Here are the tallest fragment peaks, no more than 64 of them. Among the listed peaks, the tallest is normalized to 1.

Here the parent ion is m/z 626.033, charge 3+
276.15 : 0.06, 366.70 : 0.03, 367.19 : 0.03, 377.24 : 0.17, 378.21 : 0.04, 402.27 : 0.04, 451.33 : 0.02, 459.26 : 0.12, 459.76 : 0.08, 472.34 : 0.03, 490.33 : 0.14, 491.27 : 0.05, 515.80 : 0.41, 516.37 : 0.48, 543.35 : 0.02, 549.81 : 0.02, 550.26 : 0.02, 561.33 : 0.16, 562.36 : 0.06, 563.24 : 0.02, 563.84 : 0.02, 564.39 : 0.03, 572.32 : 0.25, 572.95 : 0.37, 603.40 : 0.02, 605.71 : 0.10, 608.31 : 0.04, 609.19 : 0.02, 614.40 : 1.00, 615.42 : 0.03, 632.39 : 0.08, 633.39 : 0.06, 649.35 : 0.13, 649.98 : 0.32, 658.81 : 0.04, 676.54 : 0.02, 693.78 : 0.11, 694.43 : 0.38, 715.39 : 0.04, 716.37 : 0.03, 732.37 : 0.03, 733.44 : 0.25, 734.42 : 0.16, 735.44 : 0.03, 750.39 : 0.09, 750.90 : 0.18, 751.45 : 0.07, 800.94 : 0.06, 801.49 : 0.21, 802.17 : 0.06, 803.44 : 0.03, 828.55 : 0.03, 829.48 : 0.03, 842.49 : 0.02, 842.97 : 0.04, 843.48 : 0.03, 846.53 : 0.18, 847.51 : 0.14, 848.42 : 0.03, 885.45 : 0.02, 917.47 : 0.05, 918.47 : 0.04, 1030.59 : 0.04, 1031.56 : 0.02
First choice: (+304.21)-ANLEANLITAALTTR 99%
Modifications: a TMTpro tag on the N-terminus
Molecular formula: C75[13C]7H143N21[15N]2O26
Calculated monoisotopic mass: 1875.0750 Da
Intensity explained: 46%
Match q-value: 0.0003
From protein: 3-oxoacyl-[acyl-carrier protein] reductase (KY5_0201, A0A291Q0H6)
Position in protein: 102-116
Protein's organism: Streptomyces formicae
Observed mass: 1875.077 Da
Order not fixed by the main ion series: N2-L3, A11-L12, T14-R15
Annotated peaks:
- 515.80: b7(2+)
- 572.95: y11(2+)
- 733.44: y7
- 572.32: b8(2+)
- 846.53: y8
- 750.90: y14(2+)
- 377.24: y3
- 561.33: y5
- 490.33: y4 or b2
- 649.35: b10-18(2+)
- 459.26: b6(2+)
- 693.78: y13(2+) or b11(2+)
- 750.39: b12(2+)
- 632.39: y6
- 276.15: y2
- 562.36: y5 iso1
- 800.94: b13(2+)
- 917.47: b6
- 378.21: y3 iso1
- 1030.59: b7
- 732.37: b4
- 367.19: y7(2+)
- 803.44: b5
- 829.48: y8-17
- 828.55: y8-18
- 1031.56: b7 iso1
- 603.40: b3
- 543.35: y5-18

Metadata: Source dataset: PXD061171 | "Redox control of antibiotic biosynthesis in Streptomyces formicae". The sample was taken from Streptomyces formicae. enzyme=trypsin. Fragment spectra were generated by CID and measured on Orbitrap Eclipse. MS2 resolution: low (0.5 m/z tolerance).